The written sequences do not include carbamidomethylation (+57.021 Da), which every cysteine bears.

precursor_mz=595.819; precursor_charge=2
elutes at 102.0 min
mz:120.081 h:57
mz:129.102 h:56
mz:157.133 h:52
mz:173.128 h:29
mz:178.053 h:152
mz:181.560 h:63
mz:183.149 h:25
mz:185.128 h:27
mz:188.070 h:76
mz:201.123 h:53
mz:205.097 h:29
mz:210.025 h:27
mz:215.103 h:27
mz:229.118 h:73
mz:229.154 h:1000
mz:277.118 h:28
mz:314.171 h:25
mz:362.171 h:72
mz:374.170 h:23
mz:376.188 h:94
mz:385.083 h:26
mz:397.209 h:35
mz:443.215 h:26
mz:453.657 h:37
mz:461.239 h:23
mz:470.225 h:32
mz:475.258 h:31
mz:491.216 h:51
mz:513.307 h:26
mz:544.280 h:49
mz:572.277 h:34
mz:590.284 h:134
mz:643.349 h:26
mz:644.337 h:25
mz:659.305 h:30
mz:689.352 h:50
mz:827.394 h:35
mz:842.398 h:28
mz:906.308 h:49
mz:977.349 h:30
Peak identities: 229.154 -> y2 +PL | 229.118 -> b2 +VE | 376.188 -> b3 +F | 475.258 -> b4 +V | 590.284 -> b5 +D | 689.352 -> b6 +V | 572.277 -> b5-H2O | 201.123 -> a2 | 215.103 -> VD internal | 277.118 -> EF internal | 314.171 -> VDV internal | 362.171 -> FVD internal | 461.239 -> FVDV internal | 491.216 -> EFVD internal | 120.081 -> Imm-F
Candidate peptides:
* VEFVDVSSVPL - almost certain
Mods: none
Theoretical neutral mass: 1189.6231 Da
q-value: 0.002
Protein: RNA-binding protein 39 (RBM39, Q14498)
Protein positions: 199-209
Observed mass: 1189.623 Da
Order not shown by the fragments: V1-E2, S7-V9, P10-L11

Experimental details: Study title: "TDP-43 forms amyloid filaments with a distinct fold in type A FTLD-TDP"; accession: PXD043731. Sample source (organism): Homo sapiens. Enzyme: chymotrypsin. Fragment spectra were generated by HCD and measured on Orbitrap Eclipse.